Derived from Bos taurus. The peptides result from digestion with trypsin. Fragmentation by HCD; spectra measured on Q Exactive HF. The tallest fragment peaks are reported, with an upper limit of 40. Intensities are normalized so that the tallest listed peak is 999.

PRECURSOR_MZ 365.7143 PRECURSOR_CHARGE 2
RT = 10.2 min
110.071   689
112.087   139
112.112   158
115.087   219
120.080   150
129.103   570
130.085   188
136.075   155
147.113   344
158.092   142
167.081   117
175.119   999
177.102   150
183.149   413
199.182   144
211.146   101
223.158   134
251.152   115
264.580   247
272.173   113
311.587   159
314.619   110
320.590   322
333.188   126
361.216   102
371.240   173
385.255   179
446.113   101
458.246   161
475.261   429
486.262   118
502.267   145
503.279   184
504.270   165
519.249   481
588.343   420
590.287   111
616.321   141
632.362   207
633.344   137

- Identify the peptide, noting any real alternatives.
  AALNSVR, high

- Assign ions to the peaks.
  175.119 → y1
475.261 → y4
588.343 → y5
115.087 → a2
158.092 → y1-NH3
112.087 → Imm-R-NH3
361.216 → y3